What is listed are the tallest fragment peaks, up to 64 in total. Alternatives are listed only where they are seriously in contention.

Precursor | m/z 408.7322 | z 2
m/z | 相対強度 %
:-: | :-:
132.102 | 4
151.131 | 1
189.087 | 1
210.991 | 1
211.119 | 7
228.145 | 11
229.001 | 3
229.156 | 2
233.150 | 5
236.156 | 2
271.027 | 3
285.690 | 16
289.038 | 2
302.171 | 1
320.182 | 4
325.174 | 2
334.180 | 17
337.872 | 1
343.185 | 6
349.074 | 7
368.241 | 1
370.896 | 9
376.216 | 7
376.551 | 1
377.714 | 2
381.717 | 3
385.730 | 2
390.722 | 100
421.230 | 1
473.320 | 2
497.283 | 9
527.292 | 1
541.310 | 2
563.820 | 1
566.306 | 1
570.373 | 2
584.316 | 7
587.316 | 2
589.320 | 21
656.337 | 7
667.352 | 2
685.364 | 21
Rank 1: ARPATSTL (confidence 0.99)
Chemical formula: C34H61N11O12
Precursor mass error: -0.3 ppm
Matched intensity: 39%
Backbone bonds with an ion: 5 of 7
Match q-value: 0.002
From protein: Eukaryotic translation initiation factor 4 gamma 1 (EIF4G1, Q04637)
Organism: Homo sapiens
Precursor neutral mass: 815.450 Da
Order not fixed by the main ion series: A1-R2, P3-A4
Assignments: 685.364 [b7], 589.320 [y6], 334.180 [b7-H2O(2+)], 228.145 [b2], 497.283 [b5], 211.119 [b2-NH3], 584.316 [b6], 343.185 [b7(2+)], 233.150 [y2], 320.182 [y3], 132.102 [y1], 667.352 [b7-H2O], 421.230 [y4], 302.171 [y3-H2O], 566.306 [b6-H2O]

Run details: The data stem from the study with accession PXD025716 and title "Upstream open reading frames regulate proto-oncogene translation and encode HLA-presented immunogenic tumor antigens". The specimen is from Homo sapiens. Immunopeptidome study searching for HLA class I ligands derived from upstream open reading frames (uORFs) in malignant and benign tissues to find tumor-associated antigens. This deposit holds only benign CD34-enriched hematopoietic progenitor cells from five donors, each measured in 3 to 5 technical replicate injections. The sample: material: CD34-enriched hematopoietic progenitor cells from mobilized blood; clinical group: benign (no hematological malignancy); extract: HLA class I peptides (W6/32 immunoaffinity); method: nano-LC-MS/MS, Orbitrap Fusion Lumos, CID, positive. Peptides analyzed as is, no protease digest. Fragmentation method: CID.